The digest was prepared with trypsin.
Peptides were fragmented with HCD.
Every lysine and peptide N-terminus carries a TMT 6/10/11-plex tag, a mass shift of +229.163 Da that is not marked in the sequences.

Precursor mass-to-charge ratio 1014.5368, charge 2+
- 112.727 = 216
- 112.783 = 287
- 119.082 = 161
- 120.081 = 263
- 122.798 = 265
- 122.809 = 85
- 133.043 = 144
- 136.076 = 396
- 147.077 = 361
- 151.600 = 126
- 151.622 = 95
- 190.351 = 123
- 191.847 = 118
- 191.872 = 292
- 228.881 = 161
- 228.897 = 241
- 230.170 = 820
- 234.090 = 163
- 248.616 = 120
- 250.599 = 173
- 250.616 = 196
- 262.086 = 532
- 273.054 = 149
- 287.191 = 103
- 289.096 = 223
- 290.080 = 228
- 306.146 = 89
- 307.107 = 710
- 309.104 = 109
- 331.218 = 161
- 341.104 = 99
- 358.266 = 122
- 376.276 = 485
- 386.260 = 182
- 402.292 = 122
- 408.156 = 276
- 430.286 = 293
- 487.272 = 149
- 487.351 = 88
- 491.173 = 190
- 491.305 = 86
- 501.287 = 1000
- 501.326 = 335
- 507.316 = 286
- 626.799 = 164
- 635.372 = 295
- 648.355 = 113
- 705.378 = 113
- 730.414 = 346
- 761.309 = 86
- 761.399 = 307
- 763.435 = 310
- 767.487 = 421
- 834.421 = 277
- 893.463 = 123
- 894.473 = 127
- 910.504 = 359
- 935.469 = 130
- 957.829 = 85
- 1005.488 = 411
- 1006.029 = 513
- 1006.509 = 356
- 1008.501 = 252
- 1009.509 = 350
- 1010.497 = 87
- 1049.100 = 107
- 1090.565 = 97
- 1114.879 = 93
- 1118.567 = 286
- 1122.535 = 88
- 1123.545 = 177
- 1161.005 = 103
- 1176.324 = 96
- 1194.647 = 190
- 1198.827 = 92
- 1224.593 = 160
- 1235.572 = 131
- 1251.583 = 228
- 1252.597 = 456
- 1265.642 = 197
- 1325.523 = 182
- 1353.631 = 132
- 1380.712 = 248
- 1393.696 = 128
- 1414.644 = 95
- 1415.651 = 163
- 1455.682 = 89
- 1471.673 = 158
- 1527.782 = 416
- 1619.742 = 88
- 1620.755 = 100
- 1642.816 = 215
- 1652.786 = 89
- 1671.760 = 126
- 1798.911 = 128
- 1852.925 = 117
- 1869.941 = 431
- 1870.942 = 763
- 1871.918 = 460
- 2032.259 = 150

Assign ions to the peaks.
376.276  y1
507.316  y2
635.372  y3
763.435  y4
910.504  y5
1194.647  y8
1380.712  y10
1527.782  y11
1642.816  y12
287.191  b1
386.260  b2
501.287  b3
648.355  b4
705.378  b5
834.421  b6
1005.488  b8
1118.567  b9
1265.642  b10
1393.696  b11
1652.786  b13
358.266  a2
1006.029  parent-NH3^2+
120.081  imm. F
230.170  intact tag

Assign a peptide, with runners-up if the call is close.
GVDFGEGNIFQQMK
Match confidence: 99%